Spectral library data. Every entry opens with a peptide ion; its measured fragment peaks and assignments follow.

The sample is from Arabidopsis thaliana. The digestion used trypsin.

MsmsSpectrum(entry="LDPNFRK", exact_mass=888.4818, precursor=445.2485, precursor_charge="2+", mass=[359.029,331.193,661.381,564.327,533.285,201.123,167.055,229.119,183.113,322.680,388.707,450.283,776.405,341.019,644.351,547.299,429.089,575.292,436.231,225.043,149.045,212.104,515.272,322.186,223.064,342.998,303.214,526.274,211.672,157.134,324.987,374.213,304.179,147.113,290.970,211.349], i=[999,898,745,269,209,134,120,110,98,96,92,77,70,61,60,60,59,58,50,49,48,41,41,40,38,34,26,25,25,18,18,17,16,16,14,13], ann=["","y5++","y5","y4","","a2","","b2","","y5-NH3++","y6++","y3","y6","","y5-NH3","y4-NH3","","","","","","int. PN","int. PNFR","","","","y2","","","","","","int. FR","y1","",""])
Conf.: high

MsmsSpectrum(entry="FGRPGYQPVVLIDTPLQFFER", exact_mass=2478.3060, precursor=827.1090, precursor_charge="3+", mass=[1152.562,936.488,806.389,1101.577,1037.535,1265.645,501.759,1214.661,551.293,1378.730,1002.509,452.225,1477.797,487.761,403.699,1134.548,1073.583,607.834,1442.770,169.133,726.351,1186.668,974.514,598.295,839.436,1247.636,468.748,197.127,778.394,1543.830,993.506,678.332,296.195,1360.712,537.295,1327.748,919.468,175.118,361.196,451.228,199.179,1459.787,446.200,339.201,860.437,217.081,519.270,659.319,213.158,905.463,1299.750,183.148,342.200,1019.522,558.301,409.278,229.118,348.184,650.340,185.164,567.779,430.722,709.336,510.269,227.173,330.163,664.376,695.357,633.376,304.160,211.143,443.712,954.507,479.249,318.143,389.702,360.157,1673.922,203.120,477.761,762.379,585.824,821.429,1004.529,201.122,325.672,789.365,1108.540,772.915,428.226,534.300,594.343,515.275,166.085,395.187,155.081,460.241,287.131,493.246,231.113], i=[999,947,647,521,514,512,413,388,367,350,347,299,239,238,207,169,163,161,143,141,139,129,127,122,114,107,104,101,91,84,82,79,75,67,64,63,63,62,60,55,54,54,52,50,47,46,45,43,42,41,41,40,39,36,35,32,32,32,31,31,29,28,27,27,27,26,25,24,24,24,24,23,23,23,21,21,21,20,20,19,17,17,16,16,16,16,16,15,15,14,14,14,13,13,13,12,12,12,12,11], ann=["y9","y7","b7","b10","y8","y10","b9++","b11","b10++","y11","b9","b8++","y12","","b7++","y9-H2O","a10","b11++","b13","int. PV-CO","y5","a11","y16-NH3++","y4","y6","y10-H2O","y7++","int. PV","a7","b14","","b6","int. PVV","y11-H2O","","b12","y7-NH3","y1","b3","y3","int. LI-CO","y12-H2O","int. PGYQ","int. PLQ","","int. DT","y8++","","int. VL","","a12","int. PL-CO","int. LID","y8-H2O","","int. PVVL","int. ID","","a6","int. VL-CO","y9-H2O++","","","y8-H2O++","int. LI","int. IDT","b12++","","","y2","int. PL","b8-NH3++","","","int. PGY","","","y14","","","int. PLQFFE","","prec-NH3+++","","int. ID-CO","","b7-NH3","","","","","","b5","","b7-NH3++","int. PG","","y2-NH3","b9-NH3++",""])
Conf.: high